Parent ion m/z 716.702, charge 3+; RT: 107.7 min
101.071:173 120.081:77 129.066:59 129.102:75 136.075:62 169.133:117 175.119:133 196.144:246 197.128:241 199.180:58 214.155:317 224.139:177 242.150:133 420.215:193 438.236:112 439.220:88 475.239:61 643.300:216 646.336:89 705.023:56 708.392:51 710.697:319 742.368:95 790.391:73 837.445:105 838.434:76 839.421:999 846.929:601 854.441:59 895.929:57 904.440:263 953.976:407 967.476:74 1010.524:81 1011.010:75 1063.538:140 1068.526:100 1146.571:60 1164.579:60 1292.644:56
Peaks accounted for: 175.119 y1 +R; 643.300 y4 +C(+71.04)FF; 742.368 y5 +V; 839.421 y6 +P; 420.215 y6 2+; 967.476 y7 +Q; 1068.526 y8 +T; 790.391 y12 2+; 846.929 y13 2+ +I; 904.440 y14 2+ +D; 953.976 y15 2+ +V; 1010.524 y16 2+ +L; 242.150 b2 +QL; 895.929 y14-NH3 2+; 224.139 b2-H2O; 438.236 b4-H2O; 439.220 b4-NH3; 837.445 b7-NH3; 1063.538 b9-NH3; 1164.579 b10-NH3; 1292.644 b11-NH3; 646.336 b11-H2O 2+; 101.071 a1; 214.155 a2; 710.697 p-H2O 3+; 169.133 int PV-CO; 197.128 int PV; 120.081 F immonium; 838.434 b7-NH3 isotope; 1011.010 y16 2+ isotope
Call: QLVDIREPETQPVC(+71.04)FFR - 0.70

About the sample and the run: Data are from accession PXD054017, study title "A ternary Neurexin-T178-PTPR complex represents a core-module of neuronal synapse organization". Species in the dataset: Mus musculus and Rattus norvegicus. Cleavage enzyme: trypsin. Note that fragmentation was by HCD.